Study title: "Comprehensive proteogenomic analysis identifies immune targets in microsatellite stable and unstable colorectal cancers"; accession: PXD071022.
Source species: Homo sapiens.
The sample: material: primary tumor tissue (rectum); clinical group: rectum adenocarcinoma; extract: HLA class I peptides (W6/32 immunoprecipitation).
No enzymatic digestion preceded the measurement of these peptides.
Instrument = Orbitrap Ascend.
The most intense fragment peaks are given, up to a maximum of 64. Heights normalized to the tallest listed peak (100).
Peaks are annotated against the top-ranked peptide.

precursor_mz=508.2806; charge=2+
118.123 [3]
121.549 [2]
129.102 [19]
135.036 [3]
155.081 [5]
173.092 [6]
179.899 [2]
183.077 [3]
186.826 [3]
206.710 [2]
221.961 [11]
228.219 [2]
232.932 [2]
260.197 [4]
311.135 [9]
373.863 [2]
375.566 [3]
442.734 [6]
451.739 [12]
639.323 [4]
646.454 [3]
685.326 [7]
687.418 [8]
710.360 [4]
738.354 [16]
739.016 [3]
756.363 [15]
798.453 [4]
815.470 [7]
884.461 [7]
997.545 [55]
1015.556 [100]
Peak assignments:
260.197,y2
687.418,y6
815.470,y7
685.326,b6
756.363,b7
884.461,b8
442.734,b8++
798.453,y7-NH3
183.077,b2-H2O
311.135,b3-H2O
738.354,b7-H2O
173.092,a2
1015.556,prec
Peptide call: EAQAREAKL (confidence 0.99)
Formula: C42H74N14O15 | Precursor mass error: +0.8 ppm | Explained intensity: 58% | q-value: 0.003 | Species: Homo sapiens | Residues the ladder does not order: E1-A2, A4-E6